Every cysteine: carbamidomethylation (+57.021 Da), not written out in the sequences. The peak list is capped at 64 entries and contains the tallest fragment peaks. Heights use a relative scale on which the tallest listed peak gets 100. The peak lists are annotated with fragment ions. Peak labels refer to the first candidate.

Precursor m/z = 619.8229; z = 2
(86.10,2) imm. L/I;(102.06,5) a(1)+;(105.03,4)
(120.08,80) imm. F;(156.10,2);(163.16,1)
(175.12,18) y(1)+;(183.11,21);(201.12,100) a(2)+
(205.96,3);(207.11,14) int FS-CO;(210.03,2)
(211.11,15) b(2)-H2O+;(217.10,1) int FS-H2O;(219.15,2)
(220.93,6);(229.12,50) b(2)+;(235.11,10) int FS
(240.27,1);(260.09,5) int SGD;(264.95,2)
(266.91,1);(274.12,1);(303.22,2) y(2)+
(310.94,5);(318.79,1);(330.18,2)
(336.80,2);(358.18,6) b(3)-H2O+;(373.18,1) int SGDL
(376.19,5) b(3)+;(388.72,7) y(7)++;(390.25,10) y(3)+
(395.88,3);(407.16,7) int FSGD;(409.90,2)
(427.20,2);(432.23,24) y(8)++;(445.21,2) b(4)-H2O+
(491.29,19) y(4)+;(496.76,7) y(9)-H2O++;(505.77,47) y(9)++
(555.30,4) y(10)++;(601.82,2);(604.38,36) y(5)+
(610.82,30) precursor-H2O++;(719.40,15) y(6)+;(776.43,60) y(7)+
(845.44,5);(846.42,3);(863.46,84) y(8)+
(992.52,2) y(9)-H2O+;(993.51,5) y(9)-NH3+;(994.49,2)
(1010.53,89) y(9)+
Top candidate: EVFSGDLTSKR
Est. probability: 0.99
Chemical formula: C53H87N15O19 | Precursor error: +0.8 ppm | Intensity explained: 91% | Bonds covered: 10 of 10 | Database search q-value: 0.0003 | Order not fixed by the main ion series: none

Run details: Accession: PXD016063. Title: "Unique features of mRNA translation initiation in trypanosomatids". The study's record names Leishmania tarentolae and Trypanosoma cruzi strain CL Brener. The study determines the cryo-EM structure of the 43S pre-initiation complex from Trypanosoma cruzi and compares features with mammals. Mass spectrometry identified the protein composition of purified initiation complexes, including a kinetoplastid-specific DDX60-like helicase. The peptides result from digestion with trypsin. Instrument of acquisition: Q Exactive.